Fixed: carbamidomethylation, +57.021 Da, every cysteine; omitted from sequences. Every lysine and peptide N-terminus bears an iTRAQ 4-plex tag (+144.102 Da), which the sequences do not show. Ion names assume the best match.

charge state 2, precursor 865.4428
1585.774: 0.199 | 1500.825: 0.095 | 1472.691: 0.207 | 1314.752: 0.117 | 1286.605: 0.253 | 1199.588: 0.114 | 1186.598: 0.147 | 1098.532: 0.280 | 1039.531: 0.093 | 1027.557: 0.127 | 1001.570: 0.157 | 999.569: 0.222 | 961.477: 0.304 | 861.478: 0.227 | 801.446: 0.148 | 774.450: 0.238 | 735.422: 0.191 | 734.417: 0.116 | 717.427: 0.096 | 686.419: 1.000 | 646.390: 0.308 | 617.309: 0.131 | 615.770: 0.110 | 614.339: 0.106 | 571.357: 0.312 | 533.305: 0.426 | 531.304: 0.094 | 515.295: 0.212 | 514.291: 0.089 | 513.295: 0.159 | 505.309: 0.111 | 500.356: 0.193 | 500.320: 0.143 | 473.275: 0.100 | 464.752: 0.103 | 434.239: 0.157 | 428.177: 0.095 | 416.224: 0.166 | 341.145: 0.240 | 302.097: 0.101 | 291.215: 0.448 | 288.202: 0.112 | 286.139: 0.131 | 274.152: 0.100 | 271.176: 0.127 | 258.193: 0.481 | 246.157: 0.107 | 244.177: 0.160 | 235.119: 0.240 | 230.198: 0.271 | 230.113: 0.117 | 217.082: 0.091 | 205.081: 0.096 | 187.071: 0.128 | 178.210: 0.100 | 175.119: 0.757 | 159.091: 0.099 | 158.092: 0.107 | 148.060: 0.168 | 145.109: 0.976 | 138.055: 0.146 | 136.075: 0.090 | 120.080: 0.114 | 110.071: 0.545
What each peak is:
686.42 y_6
145.11 tag ion
175.12 y_1
110.07 imm H
258.19 b_1
961.48 y_8
1098.53 y_9
230.20 a_1
1286.61 y_11
1472.69 y_12
500.36 y_4
513.30 b_3-H2O
801.45 y_7
286.14 internal GEV
187.07 internal GE
271.18 y_2-NH3
1199.59 y_10
288.20 y_2
615.77 b_9++
158.09 y_1-NH3
614.34 b_4-H2O
302.10 internal DGE
159.09 imm W
531.30 b_3
Candidates, best first:
#1 LWSTHCDGEVLLR (prob. 99%)
Molecular formula: C73[13C]3H120N21[15N]O22S
Calculated monoisotopic mass: 1728.8739 Da
Precursor mass error: -1.7 ppm
Matched intensity: 51%
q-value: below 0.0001
Protein match: Long-chain-fatty-acid--CoA ligase ACSBG2 (Acsbg2, Q2XU92)
Location: 23-35
Organism: Mus musculus
Residues the ladder does not order: G8-E9, V10-L11

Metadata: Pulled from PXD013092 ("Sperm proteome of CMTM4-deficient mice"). Derived from Mus musculus. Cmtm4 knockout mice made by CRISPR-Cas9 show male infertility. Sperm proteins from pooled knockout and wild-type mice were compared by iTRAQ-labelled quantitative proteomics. Sample details: material: sperm; itraq mix: Cmtm4 knockout and wild type. Proteins were proteolysed with trypsin. Mass spectrometer used: Q Exactive.